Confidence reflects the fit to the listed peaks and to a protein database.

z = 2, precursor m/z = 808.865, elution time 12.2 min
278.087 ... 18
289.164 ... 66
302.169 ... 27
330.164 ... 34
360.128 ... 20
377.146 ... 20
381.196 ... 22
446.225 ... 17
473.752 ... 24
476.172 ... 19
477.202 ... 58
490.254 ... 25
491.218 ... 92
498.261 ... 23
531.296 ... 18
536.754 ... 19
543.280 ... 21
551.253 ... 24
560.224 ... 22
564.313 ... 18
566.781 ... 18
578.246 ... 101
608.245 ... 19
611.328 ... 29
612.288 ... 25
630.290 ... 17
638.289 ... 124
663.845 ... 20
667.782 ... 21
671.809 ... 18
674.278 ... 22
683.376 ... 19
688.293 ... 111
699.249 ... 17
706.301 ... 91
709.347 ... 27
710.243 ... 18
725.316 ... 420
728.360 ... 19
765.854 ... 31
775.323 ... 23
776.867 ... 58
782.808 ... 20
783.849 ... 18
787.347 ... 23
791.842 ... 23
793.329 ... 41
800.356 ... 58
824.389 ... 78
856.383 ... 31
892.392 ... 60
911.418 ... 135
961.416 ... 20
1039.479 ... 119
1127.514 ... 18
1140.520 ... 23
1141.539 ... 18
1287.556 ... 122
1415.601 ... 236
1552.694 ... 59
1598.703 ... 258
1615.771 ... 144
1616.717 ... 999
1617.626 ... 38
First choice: SLEM(ox)TQSVSFSDNR, probability 0.99
Mods: oxidation on M4
Explained intensity: 65%
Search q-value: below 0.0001
Observed mass: 1615.715 Da
Order not shown by the fragments: S1-E3, S11-D12, N13-R14
Assignments:
y2	289.164
a3	302.169
b3	330.164
int(M(ox)TQ)	377.146
b4	477.202
y4	491.218
b5	578.246
y5	638.289
b6-H2O	688.293
b6	706.301
y6	725.316
b7-H2O	775.323
b7	793.329
parent-NH3^2	800.356
y7	824.389
b8	892.392
y8	911.418
b9-H2O	961.416
y9	1039.479
y10	1140.520
y11	1287.556
parent	1616.717

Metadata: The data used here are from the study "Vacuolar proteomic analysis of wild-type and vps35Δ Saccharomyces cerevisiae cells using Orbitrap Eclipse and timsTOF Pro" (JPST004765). The analysed material came from Saccharomyces cerevisiae. Sample conditions: strain: BY4741; material: isolated vacuoles; genotype: wild type; time: stationary phase. The sample was digested using trypsin.